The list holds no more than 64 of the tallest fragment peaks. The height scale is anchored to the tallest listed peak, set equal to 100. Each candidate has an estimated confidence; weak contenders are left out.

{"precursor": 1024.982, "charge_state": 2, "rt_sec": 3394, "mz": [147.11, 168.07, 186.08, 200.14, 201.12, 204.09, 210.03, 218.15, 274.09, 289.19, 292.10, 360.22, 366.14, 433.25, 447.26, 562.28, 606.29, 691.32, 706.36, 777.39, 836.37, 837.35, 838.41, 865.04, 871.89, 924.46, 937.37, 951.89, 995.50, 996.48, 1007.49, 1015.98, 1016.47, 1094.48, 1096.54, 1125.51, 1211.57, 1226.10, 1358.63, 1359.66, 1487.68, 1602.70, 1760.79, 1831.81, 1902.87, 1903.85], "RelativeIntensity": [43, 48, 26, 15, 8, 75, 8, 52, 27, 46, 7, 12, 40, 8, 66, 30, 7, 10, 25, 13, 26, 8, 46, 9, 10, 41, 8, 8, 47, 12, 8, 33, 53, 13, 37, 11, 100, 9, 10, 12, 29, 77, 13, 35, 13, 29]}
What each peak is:
  147.11 y1 +K
  218.15 y2 +A
  289.19 y3 +A
  360.22 y4 +A
  447.26 y5 +S
  562.28 y6 +D
  691.32 y7 +Q[Deamidated]
  838.41 y8 +F
  1125.51 y11 +ATD
  433.25 b3 +RLY
  706.36 b6 +GSE
  777.39 b7 +A
  924.46 b8 +F
  995.50 b9 +A
  1096.54 b10 +T
  1211.57 b11 +D
  606.29 b11++
  1358.63 b12 +F
  1487.68 b13 +Q[Deamidated]
  1602.70 b14 +D
  1760.79 b16 +SA
  1831.81 b17 +A
  1902.87 b18 +A
  200.14 y2-H2O
  201.12 y2-NH3
  836.37 b15-H2O++
  871.89 b16-H2O++
  1015.98 prec-H2O++
  1016.47 prec-NH3++
Matches: {"RLYGSEAFATDFQ[Deamidated]DSAAAK": 0.99}
Modifications: deamidation on Q13 | Elemental formula: C90H133N23O32 | Matched intensity: 73% | Cleavages seen: 14 of 18 | Measured neutral mass: 2047.949 Da

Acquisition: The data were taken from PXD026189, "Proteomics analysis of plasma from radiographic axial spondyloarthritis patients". Sample organism: Homo sapiens. Sample conditions: material: depleted plasma; treatment: adalimumab; clinical group: axial spondyloarthritis, responder. The protein sample was treated with trypsin for digestion. Source instrument: Q Exactive HF.